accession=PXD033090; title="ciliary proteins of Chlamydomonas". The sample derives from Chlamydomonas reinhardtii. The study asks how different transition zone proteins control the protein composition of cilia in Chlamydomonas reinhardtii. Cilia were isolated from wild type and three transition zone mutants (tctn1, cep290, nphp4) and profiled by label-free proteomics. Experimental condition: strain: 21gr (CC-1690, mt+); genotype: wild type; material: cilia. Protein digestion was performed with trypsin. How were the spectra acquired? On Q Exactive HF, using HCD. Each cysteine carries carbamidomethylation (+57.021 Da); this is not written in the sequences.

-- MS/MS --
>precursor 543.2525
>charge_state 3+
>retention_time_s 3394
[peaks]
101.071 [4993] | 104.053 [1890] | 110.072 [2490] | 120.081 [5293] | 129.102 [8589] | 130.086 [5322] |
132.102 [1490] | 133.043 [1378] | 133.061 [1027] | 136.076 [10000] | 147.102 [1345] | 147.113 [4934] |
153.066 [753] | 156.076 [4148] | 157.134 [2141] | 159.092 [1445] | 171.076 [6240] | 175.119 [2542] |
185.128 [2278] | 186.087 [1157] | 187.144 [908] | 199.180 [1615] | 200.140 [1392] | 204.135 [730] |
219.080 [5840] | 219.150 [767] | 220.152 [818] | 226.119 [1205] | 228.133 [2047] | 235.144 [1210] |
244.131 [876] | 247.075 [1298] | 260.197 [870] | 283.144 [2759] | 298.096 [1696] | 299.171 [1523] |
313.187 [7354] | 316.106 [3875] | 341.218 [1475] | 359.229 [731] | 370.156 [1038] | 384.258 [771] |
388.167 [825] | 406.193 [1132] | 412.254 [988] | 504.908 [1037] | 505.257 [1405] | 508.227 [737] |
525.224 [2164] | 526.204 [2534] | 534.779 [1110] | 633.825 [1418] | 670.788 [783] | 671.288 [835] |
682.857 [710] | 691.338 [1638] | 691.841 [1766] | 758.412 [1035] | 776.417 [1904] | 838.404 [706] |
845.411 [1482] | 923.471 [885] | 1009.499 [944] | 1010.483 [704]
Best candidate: DMDKEWDREYLK - fairly high, 90%
PTMs: none; Elemental formula: C71H106N18O24S; Error: +0.5 ppm; Share of listed intensity explained: 36%; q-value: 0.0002; Protein's organism: Chlamydomonas reinhardtii; Observed mass: 1626.736 Da; Residues whose order the peaks leave open: K4-E5, W6-Y10
Peak labels: 136.076 -> imm(Y), 129.102 -> y_1-H2O, 219.080 -> a_2, 130.086 -> y_1-NH3, 147.113 -> y_1, 104.053 -> imm(M), 691.841 -> y_10^2 13C, 691.338 -> y_10^2, 159.092 -> imm(W), 633.825 -> y_9^2, 505.257 -> y_7^2, 247.075 -> b_2, 406.193 -> int. EYL, 504.908 -> y_11^3, 1009.499 -> y_7, 260.197 -> y_2